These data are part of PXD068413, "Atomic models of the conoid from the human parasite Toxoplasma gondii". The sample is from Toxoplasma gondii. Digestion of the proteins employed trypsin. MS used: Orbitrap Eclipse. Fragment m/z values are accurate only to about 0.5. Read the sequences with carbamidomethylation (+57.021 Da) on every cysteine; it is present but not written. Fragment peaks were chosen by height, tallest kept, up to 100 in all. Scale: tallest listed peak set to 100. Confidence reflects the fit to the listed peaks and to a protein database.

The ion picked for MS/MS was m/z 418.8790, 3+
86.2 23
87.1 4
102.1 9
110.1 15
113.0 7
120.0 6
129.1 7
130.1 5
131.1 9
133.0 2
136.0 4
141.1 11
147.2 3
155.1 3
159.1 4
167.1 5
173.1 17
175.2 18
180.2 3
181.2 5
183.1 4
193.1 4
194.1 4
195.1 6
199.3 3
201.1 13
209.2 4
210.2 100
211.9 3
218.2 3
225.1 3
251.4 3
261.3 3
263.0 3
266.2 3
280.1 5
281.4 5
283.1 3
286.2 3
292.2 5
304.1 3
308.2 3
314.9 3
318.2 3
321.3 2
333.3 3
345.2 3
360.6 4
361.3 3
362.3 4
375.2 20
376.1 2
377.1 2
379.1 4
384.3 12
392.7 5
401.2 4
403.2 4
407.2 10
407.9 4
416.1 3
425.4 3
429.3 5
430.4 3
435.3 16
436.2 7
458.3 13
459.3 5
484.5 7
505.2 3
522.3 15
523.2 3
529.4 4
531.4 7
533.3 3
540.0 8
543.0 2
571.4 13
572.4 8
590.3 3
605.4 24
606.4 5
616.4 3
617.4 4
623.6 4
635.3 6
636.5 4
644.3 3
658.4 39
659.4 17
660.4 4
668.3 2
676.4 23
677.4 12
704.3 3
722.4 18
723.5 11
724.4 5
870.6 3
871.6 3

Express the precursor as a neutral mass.
Taking the proton mass 1.00728 off the m/z and then multiplying by 3 gives 1253.615 Da.

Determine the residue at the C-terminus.
R, arginine.

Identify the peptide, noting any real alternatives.
* GTEPGHAGLPYR | 99%

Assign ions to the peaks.
605.4 [y5]; 676.4 [y6]; 86.2 [immonium L/I]; 175.2 [y1]; 435.3 [y3]; 110.1 [immonium H]; 677.4 [y6+i]; 141.1 [b2-H2O]; 407.2 [y7^2]; 131.1 [a2]; 606.4 [y5+i]; 159.1 [b2]; 870.6 [y8]

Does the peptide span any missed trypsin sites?
Zero.